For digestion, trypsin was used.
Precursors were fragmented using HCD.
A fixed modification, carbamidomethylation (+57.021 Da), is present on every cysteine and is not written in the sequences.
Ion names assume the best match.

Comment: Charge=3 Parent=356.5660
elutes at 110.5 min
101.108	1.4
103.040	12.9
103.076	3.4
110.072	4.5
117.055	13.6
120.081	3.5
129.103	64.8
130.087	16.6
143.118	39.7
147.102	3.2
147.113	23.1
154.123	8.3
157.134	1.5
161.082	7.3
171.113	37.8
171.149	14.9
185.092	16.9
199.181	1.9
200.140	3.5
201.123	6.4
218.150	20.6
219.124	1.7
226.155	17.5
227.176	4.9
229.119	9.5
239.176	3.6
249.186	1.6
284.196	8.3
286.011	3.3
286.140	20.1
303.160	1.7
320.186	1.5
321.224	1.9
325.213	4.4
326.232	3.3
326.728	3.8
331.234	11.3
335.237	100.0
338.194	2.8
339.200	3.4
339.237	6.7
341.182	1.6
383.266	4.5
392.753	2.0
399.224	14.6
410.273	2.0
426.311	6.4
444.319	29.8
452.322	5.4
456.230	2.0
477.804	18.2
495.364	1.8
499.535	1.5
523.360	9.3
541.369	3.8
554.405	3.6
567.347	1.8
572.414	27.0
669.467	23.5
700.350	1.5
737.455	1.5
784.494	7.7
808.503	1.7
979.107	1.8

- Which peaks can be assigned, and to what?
  y1 (147.11) | y2 (218.15) | y3 (331.23) | y4 (444.32) | y5 (572.41) | y6 (669.47) | y6^2+ (335.24) | y7 (784.49) | y7^2+ (392.75) | y9^2+ (477.80) | b2 (171.11) | b3 (284.20) | b4 (399.22) | b7 (737.46) | y1-H2O (129.10) | y1-NH3 (130.09) | y2-H2O (200.14) | y2-NH3 (201.12) | y4-H2O (426.31) | y6-NH3^2+ (326.73) | a2 (143.12) | internal LL-CO (199.18) | internal PK (226.16) | internal LL (227.18) | internal LD (229.12) | internal GLD (286.14) | internal PKL (339.24) | internal DPK (341.18) | internal PKLL (452.32) | internal PKLLA (523.36) | imm(K) (101.11)

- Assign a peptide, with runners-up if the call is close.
  LGLDPKLLAK - 0.99

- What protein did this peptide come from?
  3-hydroxyisobutyrate dehydrogenase, mitochondrial (HIBADH, P31937), residues 233 to 242.

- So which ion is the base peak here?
  m/z 335.237 corresponds to y6^2+, i.e. the last 6 residues (PKLLAK), charge 2+.

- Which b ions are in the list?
  b2, b3, b4 and b7.